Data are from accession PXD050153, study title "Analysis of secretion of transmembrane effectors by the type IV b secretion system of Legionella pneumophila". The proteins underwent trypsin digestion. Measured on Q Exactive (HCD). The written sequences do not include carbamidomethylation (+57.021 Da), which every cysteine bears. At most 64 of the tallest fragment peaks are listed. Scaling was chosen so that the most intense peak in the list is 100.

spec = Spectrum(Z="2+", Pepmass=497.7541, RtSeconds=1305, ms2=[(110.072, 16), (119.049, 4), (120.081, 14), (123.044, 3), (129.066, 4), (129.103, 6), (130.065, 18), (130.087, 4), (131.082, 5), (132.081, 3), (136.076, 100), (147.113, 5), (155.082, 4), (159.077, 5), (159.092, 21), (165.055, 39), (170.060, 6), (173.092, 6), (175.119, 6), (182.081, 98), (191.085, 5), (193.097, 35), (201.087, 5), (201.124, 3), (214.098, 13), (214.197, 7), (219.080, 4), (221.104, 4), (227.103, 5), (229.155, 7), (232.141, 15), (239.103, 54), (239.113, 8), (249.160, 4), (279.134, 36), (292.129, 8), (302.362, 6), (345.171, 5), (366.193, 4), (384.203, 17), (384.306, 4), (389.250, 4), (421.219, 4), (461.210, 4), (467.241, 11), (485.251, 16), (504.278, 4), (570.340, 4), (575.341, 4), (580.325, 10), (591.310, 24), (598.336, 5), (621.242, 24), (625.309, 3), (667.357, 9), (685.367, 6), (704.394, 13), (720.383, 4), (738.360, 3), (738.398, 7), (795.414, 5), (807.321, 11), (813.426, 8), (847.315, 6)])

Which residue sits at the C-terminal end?
Y (tyrosine).

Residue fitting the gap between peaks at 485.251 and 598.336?
Observed difference: 113.085. Matching residue: leucine or isoleucine (L/I). Residue mass: 113.084.

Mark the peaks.
182.08: y1, 239.10: y2, 384.20: b3, 485.25: b4, 598.34: b5, 685.37: b6, 813.43: b8, 292.13: y3-H2O, 366.19: b3-H2O, 467.24: b4-H2O, 580.33: b5-H2O, 667.36: b6-H2O, 738.40: b7-H2O, 795.41: b8-H2O, 570.34: a5, 129.07: int AG, 131.08: int SA-CO, 159.08: int SA, 201.12: int IS, 221.10: int HT-H2O, 239.11: int HT, 110.07: H immonium, 120.08: F immonium, 136.08: Y immonium

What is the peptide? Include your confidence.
{"FVHTISAGY": "99%"}

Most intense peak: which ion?
The peak at m/z 136.076 comes from Y immonium, that is, the immonium ion of tyrosine.

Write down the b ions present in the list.
b3, b4, b5, b6 and b8.